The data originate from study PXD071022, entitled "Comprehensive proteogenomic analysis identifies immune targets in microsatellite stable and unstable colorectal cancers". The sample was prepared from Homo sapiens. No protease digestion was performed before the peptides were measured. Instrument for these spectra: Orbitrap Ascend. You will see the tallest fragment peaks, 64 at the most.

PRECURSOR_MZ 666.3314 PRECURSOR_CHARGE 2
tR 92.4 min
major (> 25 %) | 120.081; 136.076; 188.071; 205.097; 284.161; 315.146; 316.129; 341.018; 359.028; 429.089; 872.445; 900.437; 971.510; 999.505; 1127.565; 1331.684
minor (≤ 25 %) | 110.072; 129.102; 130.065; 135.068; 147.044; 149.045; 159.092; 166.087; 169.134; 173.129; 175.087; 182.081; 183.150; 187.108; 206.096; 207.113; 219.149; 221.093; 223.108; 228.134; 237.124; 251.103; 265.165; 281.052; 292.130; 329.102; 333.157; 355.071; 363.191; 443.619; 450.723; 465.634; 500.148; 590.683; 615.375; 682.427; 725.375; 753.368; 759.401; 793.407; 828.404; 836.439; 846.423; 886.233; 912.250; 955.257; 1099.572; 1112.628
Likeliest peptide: YAARQYFVQW
Estimated confidence: 90%
Mods: none | Formula: C65H86N16O15 | Precursor error: +1.8 ppm | Intensity explained: 51% | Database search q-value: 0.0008 | Organism: Homo sapiens | Precursor neutral mass: 1330.648 Da | Order taken from the database: Y1-Y6
Peak annotations:
  999.505 b8
  136.076 imm Y
  900.437 b7
  971.510 a8
  1127.565 b9
  872.445 a7
  315.146 y2-H2O
  120.081 imm F
  316.129 y2-NH3
  205.097 y1
  159.092 imm W
  1099.572 a9
  753.368 b6
  333.157 y2
  207.113 a2
  725.375 a6
  450.723 b7²⁺